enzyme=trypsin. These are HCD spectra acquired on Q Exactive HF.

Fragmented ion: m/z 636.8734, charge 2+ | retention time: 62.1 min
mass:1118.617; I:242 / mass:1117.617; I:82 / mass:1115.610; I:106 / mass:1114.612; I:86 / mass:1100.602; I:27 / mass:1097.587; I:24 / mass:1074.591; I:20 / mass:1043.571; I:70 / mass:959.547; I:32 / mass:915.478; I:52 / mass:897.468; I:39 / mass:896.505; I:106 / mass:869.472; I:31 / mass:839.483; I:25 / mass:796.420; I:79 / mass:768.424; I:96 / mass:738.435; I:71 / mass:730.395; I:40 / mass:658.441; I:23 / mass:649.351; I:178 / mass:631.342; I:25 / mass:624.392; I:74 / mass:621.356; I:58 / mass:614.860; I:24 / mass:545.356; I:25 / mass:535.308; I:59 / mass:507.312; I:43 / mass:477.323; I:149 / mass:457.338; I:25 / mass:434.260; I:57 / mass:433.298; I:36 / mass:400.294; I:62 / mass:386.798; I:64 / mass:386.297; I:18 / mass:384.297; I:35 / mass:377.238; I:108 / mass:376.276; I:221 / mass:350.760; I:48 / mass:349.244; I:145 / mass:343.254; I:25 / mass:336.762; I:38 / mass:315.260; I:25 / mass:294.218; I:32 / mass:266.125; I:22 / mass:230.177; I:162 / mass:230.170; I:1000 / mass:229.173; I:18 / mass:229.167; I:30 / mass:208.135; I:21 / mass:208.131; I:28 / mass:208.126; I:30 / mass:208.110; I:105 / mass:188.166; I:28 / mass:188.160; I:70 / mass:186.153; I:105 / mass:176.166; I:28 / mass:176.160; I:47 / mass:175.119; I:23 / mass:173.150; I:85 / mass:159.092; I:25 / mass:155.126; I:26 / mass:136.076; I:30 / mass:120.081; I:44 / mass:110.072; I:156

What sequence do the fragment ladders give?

The precursor is at m/z 636.8734, its charge is 2+, and its neutral mass is 1271.732 Da.

y series, C-terminal end first, starting from the mass of water plus a proton (19.018):
y1 376.276: +357.258 = K(+229.16)
y2 477.323: +101.047 = T
y3 624.392: +147.069 = F
y4 738.435: +114.043 = N
y5 839.483: +101.048 = T
y6 896.505: +57.022 = G
The whole peptide (MH+) lies 376.23 above the last y ion, matching F with the terminal +229.16

b-ion series, N-terminus onward, starting at 1.007 (a proton):
b1 377.238: +376.231 = F with the terminal +229.16
b2 434.260: +57.022 = G
b3 535.308: +101.048 = T
b4 649.351: +114.043 = N
b5 796.420: +147.069 = F
b6 897.468: +101.048 = T
MH+ - H2O - last b ion: 357.26 = K(+229.16)

The matched peptide is [TMT6plex]-FGTNFTK[TMT6plex], calculated mass 1271.728 Da.

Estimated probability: 99%
Marked peaks: 120.081 (imm(F)); 230.170 (whole tag); 349.244 (a1); 376.276 (y1); 377.238 (b1); 434.260 (b2); 477.323 (y2); 507.312 (a3); 535.308 (b3); 621.356 (a4); 624.392 (y3); 631.342 (b4-18); 649.351 (b4); 738.435 (y4); 768.424 (a5); 796.420 (b5); 839.483 (y5); 869.472 (a6); 896.505 (y6); 897.468 (b6)